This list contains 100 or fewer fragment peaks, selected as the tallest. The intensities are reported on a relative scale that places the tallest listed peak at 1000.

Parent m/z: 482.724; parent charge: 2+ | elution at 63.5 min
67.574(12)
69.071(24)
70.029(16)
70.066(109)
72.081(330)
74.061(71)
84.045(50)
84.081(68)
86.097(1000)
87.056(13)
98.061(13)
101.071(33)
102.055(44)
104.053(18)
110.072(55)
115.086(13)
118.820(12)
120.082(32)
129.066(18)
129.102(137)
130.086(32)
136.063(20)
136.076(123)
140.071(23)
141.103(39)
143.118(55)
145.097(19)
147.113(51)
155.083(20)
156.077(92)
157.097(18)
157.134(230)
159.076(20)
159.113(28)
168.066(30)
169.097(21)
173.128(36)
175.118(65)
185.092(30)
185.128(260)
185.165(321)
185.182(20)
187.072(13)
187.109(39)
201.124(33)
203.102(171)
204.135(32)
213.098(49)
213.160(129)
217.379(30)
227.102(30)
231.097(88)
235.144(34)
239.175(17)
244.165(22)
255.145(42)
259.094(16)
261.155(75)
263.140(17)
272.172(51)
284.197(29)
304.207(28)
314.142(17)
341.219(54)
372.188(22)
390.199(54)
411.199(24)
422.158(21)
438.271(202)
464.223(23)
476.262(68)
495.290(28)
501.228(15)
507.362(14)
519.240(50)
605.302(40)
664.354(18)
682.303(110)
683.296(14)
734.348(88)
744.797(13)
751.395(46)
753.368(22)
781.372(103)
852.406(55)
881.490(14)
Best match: TEEEGFPR (0.90)
Calculated monoisotopic mass: 963.4298 Da; Share of listed intensity explained: 16%; Backbone bonds with an ion: 5 of 7; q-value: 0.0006; Source protein: Versican core protein (VCAN, F7ECL4)
Peak identities: 175.118 (y1), 272.172 (y2), 476.262 (y4), 605.302 (y5), 734.348 (y6), 231.097 (b2), 255.145 (y2-NH3), 74.061 (a1), 203.102 (a2), 70.066 (imm P), 84.045 (imm E-H2O), 102.055 (imm E), 120.082 (imm F)
Another precursor seems to contribute: IAVYEEGGK/2 at m/z 483.25, with 147.113 (y1), 185.128 (b2), 204.135 (y2), 261.155 (y3), 284.197 (b3), 390.199 (y4), 519.240 (y5), 682.303 (y6), 781.372 (y7), 852.406 (y8)

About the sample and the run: Species in the dataset: Callithrix jacchus and Mus musculus. Recorded for this sample: health: normal; time: adult; extract: postsynaptic density fraction. The protease used was trypsin. Precursors were fragmented using HCD; instrument: Q Exactive HF-X.